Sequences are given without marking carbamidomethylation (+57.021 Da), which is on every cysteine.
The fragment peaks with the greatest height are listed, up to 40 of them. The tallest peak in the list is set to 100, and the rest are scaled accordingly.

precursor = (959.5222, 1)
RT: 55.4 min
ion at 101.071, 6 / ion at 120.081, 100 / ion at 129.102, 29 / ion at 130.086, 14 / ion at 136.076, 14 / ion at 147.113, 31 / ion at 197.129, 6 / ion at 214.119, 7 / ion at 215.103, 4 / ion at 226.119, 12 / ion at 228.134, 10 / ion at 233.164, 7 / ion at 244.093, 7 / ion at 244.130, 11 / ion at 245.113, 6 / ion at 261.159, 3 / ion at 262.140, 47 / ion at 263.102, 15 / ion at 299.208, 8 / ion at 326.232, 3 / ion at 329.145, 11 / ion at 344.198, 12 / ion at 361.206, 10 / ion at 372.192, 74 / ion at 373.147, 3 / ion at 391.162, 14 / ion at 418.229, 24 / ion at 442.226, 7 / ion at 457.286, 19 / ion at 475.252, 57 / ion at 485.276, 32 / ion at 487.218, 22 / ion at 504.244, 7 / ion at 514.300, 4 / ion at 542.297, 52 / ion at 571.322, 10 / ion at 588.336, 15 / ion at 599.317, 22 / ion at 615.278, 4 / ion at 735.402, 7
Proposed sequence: [Gln->pyro-Glu]-QIFLGGVDK (confidence 99%)
Calculated monoisotopic mass: 958.5124 Da | Error: +2.6 ppm | Explained intensity: 79% | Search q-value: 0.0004 | Organism: Mus musculus | Observed mass: 958.515 Da | Residues the ladder does not order: Q1-I2
Marked peaks: 147.11 = y1; 262.14 = y2; 361.21 = y3; 418.23 = y4; 475.25 = y5; 588.34 = y6; 735.40 = y7; 372.19 = b3; 485.28 = b4; 542.30 = b5; 599.32 = b6; 129.10 = y1-H2O; 244.13 = y2-H2O; 197.13 = a2; 344.20 = a3; 514.30 = a5; 571.32 = a6; 214.12 = internal GGV; 215.10 = internal VD; 228.13 = internal LGG; 233.16 = internal IF-CO; 261.16 = internal IF; 329.15 = internal GGVD; 101.07 = Q immonium; 120.08 = F immonium

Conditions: Sample organism: Mus musculus. The proteins had been digested by trypsin. Data were collected on Q Exactive HF.